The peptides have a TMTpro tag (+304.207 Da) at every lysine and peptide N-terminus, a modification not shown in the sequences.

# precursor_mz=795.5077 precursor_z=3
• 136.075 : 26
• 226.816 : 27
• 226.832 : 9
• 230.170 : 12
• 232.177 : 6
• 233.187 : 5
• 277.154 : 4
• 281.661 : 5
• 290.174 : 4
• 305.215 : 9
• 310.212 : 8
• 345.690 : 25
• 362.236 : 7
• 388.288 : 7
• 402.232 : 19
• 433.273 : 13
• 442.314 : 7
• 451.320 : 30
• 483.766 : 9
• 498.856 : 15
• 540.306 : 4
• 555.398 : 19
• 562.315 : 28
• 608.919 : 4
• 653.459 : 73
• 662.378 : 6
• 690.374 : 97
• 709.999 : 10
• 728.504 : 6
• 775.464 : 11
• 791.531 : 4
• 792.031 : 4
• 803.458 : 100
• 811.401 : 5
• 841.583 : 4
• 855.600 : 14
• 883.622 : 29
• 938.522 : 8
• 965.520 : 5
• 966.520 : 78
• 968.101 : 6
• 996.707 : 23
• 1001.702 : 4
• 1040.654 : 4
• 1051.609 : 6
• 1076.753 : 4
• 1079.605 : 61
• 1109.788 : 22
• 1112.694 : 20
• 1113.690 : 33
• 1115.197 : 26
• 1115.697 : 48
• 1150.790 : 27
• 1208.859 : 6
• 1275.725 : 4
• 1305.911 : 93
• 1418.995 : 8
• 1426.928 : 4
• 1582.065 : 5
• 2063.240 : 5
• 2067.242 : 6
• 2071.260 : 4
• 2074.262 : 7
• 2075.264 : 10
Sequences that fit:
#1 GAEQIYIPVLIKK - 0.99
Modifications: only the fixed ones | Chemical formula: C94[13C]21H193N19[15N]6O27 | Monoisotopic mass: 2383.5024 Da | Share of listed intensity explained: 70% | Bonds covered: 12 of 12 | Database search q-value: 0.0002
What each peak is:
• 136.075 : 26 <imm. Y>
• 226.816 : 27 <none>
• 226.832 : 9 <none>
• 230.170 : 12 <none>
• 232.177 : 6 <none>
• 233.187 : 5 <none>
• 277.154 : 4 <IY internal>
• 281.661 : 5 <none>
• 290.174 : 4 <none>
• 305.215 : 9 <cleaved tag>
• 310.212 : 8 <IPV internal>
• 345.690 : 25 <none>
• 362.236 : 7 <b1+>
• 388.288 : 7 <none>
• 402.232 : 19 <none>
• 433.273 : 13 <b2+>
• 442.314 : 7 <y2++>
• 451.320 : 30 <y1+>
• 483.766 : 9 <none>
• 498.856 : 15 <y3++>
• 540.306 : 4 <none>
• 555.398 : 19 <y4++>
• 562.315 : 28 <b3+>
• 608.919 : 4 <none>
• 653.459 : 73 <y6++>
• 662.378 : 6 <a4+>
• 690.374 : 97 <b4+>
• 709.999 : 10 <y7++>
• 728.504 : 6 <none>
• 775.464 : 11 <a5+>
• 791.531 : 4 <y8++>
• 792.031 : 4 <y8++ isotope>
• 803.458 : 100 <b5+>
• 811.401 : 5 <none>
• 841.583 : 4 <none>
• 855.600 : 14 <PVLIK internal>
• 883.622 : 29 <y2+>
• 938.522 : 8 <a6+>
• 965.520 : 5 <none>
• 966.520 : 78 <b6+>
• 968.101 : 6 <none>
• 996.707 : 23 <y3+>
• 1001.702 : 4 <none>
• 1040.654 : 4 <none>
• 1051.609 : 6 <a7+>
• 1076.753 : 4 <none>
• 1079.605 : 61 <b7+>
• 1109.788 : 22 <y4+>
• 1112.694 : 20 <none>
• 1113.690 : 33 <none>
• 1115.197 : 26 <none>
• 1115.697 : 48 <none>
• 1150.790 : 27 <none>
• 1208.859 : 6 <y5+>
• 1275.725 : 4 <b9+>
• 1305.911 : 93 <y6+>
• 1418.995 : 8 <y7+>
• 1426.928 : 4 <none>
• 1582.065 : 5 <y8+>
• 2063.240 : 5 <none>
• 2067.242 : 6 <none>
• 2071.260 : 4 <none>
• 2074.262 : 7 <none>
• 2075.264 : 10 <none>

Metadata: Digested with trypsin. Instrument used: Orbitrap Fusion Lumos.